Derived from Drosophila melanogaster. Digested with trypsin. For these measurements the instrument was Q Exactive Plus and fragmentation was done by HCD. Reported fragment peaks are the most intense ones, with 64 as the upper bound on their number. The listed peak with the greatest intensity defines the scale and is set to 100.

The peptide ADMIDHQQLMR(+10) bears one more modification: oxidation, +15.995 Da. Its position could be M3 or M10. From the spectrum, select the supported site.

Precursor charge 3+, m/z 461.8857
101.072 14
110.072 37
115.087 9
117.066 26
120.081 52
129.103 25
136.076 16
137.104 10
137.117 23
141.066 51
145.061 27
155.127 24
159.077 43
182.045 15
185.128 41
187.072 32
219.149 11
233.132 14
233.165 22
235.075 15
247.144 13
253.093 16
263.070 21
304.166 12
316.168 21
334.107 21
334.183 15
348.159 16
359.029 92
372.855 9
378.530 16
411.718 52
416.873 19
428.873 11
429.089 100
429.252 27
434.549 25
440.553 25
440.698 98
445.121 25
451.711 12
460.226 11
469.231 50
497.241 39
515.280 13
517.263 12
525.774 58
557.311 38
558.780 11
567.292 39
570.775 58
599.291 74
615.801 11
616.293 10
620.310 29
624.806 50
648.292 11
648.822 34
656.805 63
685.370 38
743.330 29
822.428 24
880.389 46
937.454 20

The modification lies on M3, hence ADM(ox)IDHQQLMR(+10). Ion(s) y6²⁺ at 411.718, y7²⁺ at 469.231 and y8²⁺ at 525.774: match for M3, no match for M10.

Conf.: almost certain
Peak identities: y1 185.128, y2 316.168, y3 429.252, y4 557.311, y5 685.370, y6 822.428, y6²⁺ 411.718, y7 937.454, y7²⁺ 469.231, y8²⁺ 525.774, y9²⁺ 599.291, y10²⁺ 656.805, b2 187.072, b3 334.107, y7-H2O²⁺ 460.226, y8-NH3²⁺ 517.263, y9-CH4SO²⁺ 567.292, y10-CH4SO²⁺ 624.806, y10-NH3²⁺ 648.292, a2 159.077, p-CH4SO³⁺ 440.553, imm Q 101.072, imm H 110.072